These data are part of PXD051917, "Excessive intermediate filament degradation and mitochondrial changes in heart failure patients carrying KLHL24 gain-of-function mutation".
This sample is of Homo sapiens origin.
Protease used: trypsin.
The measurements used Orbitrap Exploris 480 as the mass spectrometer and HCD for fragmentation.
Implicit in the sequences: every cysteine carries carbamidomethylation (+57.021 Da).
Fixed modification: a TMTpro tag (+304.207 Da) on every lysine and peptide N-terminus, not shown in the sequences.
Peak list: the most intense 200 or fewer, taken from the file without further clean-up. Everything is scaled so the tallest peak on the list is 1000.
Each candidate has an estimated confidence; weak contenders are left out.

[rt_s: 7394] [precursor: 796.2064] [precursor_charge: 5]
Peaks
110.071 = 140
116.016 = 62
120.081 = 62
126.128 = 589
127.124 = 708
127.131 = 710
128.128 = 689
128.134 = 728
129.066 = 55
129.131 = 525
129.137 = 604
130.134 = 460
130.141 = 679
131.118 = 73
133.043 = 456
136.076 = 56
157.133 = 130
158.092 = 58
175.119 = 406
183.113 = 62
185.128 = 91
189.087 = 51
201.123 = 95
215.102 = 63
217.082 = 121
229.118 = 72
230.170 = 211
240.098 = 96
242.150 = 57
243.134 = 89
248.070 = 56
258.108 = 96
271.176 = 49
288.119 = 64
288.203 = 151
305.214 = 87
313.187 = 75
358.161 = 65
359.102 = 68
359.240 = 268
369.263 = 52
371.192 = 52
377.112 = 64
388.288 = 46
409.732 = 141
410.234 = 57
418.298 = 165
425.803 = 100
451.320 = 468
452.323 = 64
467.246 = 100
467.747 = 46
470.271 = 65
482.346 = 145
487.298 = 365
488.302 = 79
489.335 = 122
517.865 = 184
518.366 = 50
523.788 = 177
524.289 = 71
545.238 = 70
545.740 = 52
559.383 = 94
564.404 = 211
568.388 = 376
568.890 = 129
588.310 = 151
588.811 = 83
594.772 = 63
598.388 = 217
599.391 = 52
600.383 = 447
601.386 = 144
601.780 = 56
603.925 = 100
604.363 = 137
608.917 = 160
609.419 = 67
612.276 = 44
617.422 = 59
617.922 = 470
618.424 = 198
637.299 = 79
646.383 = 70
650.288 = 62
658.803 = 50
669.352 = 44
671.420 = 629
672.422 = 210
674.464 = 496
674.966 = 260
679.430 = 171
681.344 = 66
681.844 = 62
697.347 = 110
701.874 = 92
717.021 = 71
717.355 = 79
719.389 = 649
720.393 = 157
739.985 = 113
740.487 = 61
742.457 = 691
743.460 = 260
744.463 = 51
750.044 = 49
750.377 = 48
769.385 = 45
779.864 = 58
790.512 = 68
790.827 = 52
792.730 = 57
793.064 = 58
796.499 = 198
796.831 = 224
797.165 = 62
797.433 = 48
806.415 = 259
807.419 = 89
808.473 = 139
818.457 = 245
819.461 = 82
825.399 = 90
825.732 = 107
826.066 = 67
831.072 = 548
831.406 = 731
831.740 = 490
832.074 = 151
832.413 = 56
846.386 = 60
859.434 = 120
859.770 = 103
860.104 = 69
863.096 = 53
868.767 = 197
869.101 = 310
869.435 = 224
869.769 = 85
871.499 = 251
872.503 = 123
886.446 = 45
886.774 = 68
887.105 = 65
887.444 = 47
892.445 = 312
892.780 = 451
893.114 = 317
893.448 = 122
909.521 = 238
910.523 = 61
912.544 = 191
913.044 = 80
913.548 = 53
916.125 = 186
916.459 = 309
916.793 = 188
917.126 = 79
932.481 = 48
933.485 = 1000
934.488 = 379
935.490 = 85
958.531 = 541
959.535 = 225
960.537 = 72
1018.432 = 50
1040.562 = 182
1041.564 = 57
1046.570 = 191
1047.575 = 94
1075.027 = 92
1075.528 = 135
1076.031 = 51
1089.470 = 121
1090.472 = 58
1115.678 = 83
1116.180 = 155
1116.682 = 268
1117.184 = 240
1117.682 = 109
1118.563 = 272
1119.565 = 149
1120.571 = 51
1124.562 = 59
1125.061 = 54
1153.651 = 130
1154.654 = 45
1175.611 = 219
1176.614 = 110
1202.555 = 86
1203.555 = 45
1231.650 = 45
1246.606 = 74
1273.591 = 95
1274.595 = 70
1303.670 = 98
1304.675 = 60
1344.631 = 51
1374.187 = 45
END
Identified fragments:
175.119 → y(1) +R
288.203 → y(2) +I
359.240 → y(3) +A
487.298 → y(4) +Q
600.383 → y(5) +L
671.420 → y(6) +A
742.457 → y(7) +A
871.499 → y(8) +E
958.531 → y(9) +S
1118.563 → y(10) +C
1231.650 → y(11) +L
418.298 → b(1) +L
489.335 → b(2) +A
604.363 → b(3) +D
719.389 → b(4) +D
818.457 → b(5) +V
933.485 → b(6) +D
1046.570 → b(7) +L
1175.611 → b(8) +E
1303.670 → b(9) +Q
1075.027 → b(17)(2+)
717.021 → b(17)(3+)
1124.562 → b(18)(2+) +V
750.044 → b(18)(3+)
792.730 → b(20)(3+) +GA
831.072 → b(21)(3+) +D
868.767 → b(22)(3+) +L
892.445 → b(23)(3+) +A
916.125 → b(24)(3+) +A
158.092 → y(1)-17
271.176 → y(2)-17
470.271 → y(4)-17
129.066 → int GA
157.133 → int LA-28
185.128 → int LA
189.087 → int SE-28
201.123 → int DL-28
215.102 → int DV
217.082 → int SE
229.118 → int DL
240.098 → int EQ-18
242.150 → int LQ
243.134 → int LE
248.070 → int CS
258.108 → int EQ
288.119 → int SEA
313.187 → int ALQ
358.161 → int DLE
359.102 → int CSE-18
371.192 → int LEQ
377.112 → int CSE
110.071 → imm(H)
133.043 → imm(C(cam))
305.214 → tag ion
126.128 → tag reporter
127.124 → tag reporter
127.131 → tag reporter
128.128 → tag reporter
128.134 → tag reporter
129.131 → tag reporter
129.137 → tag reporter
130.134 → tag reporter
130.141 → tag reporter
488.302 → y(4) M+1
601.386 → y(5) M+1
672.422 → y(6) M+1
717.355 → b(17)(3+) M+1
720.393 → b(4) M+1
743.460 → y(7) M+1
744.463 → y(7) M+2
750.377 → b(18)(3+) M+1
793.064 → b(20)(3+) M+1
819.461 → b(5) M+1
831.406 → b(21)(3+) M+1
831.740 → b(21)(3+) M+2
832.074 → b(21)(3+) M+3
869.101 → b(22)(3+) M+1
869.435 → b(22)(3+) M+2
869.769 → b(22)(3+) M+3
872.503 → y(8) M+1
892.780 → b(23)(3+) M+1
893.114 → b(23)(3+) M+2
893.448 → b(23)(3+) M+3
916.459 → b(24)(3+) M+1
916.793 → b(24)(3+) M+2
917.126 → b(24)(3+) M+3
934.488 → b(6) M+1
935.490 → b(6) M+2
959.535 → y(9) M+1
960.537 → y(9) M+2
1047.575 → b(7) M+1
1075.528 → b(17)(2+) M+1
1076.031 → b(17)(2+) M+2
1119.565 → y(10) M+1
1120.571 → y(10) M+2
1125.061 → b(18)(2+) M+1
1176.614 → b(8) M+1
1304.675 → b(9) M+1
Best candidate: LADDVDLEQVANETHGHVGADLAALCSEAALQAIR
Conf.: 99%
Calculated mass: 3975.9921 Da
Share of listed intensity explained: 66%
Backbone bonds with an ion: 26 of 34
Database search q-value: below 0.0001
Species: Homo sapiens
Measured neutral mass: 3975.996 Da
Order not shown by the fragments: V10-H17, G19-A20